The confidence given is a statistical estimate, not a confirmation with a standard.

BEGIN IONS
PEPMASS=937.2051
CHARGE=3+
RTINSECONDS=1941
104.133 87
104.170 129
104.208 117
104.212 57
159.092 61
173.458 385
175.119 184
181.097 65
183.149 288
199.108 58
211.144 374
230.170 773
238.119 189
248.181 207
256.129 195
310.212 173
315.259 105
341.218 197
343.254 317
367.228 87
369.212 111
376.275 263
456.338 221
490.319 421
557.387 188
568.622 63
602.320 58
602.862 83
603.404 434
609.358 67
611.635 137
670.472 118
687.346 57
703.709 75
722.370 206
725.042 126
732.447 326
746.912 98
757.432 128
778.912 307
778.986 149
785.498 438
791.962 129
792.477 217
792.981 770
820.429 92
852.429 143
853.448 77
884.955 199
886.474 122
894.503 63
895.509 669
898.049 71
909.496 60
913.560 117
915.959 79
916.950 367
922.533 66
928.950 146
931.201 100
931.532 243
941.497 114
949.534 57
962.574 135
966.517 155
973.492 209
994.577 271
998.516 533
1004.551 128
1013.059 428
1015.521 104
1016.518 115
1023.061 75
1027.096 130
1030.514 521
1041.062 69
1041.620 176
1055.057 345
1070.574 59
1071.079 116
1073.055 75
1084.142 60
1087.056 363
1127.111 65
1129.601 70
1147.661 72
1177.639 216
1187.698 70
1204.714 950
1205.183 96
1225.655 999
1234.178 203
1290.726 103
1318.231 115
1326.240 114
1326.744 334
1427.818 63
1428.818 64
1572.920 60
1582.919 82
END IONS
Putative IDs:
- (tmt)-LITIN(deam)QQWK(tmt)PIEELQNVQR	0.99
Modified residues: a TMT 6/10/11-plex tag on the N-terminus, deamidation on N5 and a TMT 6/10/11-plex tag on K9
Molecular formula: C121[13C]8H211N31[15N]2O36
Matched intensity: 36%
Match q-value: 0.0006
Protein's organism: Homo sapiens
Stretches of unproven order: P10-I11, L14-Q15, N16-Q18
Fragment assignments:
* 175.119 = y1
* 757.432 = y6
* 886.474 = y7
* 1015.521 = y8
* 1225.655 = y10
* 1582.919 = y11
* 791.962 = y11^2
* 1013.059 = y14^2
* 1070.574 = y15^2
* 1127.111 = y16^2
* 1177.639 = y17^2
* 1234.178 = y18^2
* 343.254 = b1
* 456.338 = b2
* 557.387 = b3
* 670.472 = b4
* 785.498 = b5
* 913.560 = b6
* 1041.620 = b7
* 792.981 = b9^2
* 898.049 = b11^2
* 962.574 = b12^2
* 1027.096 = b13^2
* 1147.661 = b15^2
* 1004.551 = y14-NH3^2
* 315.259 = a1
* 931.201 = prec-H2O^3
* 931.532 = prec-NH3^3
* 159.092 = W immonium
* 230.170 = tag ion
* 1016.518 = y8 13C
* 1071.079 = y15^2 13C

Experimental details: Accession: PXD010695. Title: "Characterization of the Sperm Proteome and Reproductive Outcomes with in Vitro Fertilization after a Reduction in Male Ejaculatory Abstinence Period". The sample is from Homo sapiens. Experimental condition: material: sperm from semen; clinical group: normal. Enzyme: trypsin. Acquisition details: instrument Orbitrap Fusion, fragmentation HCD.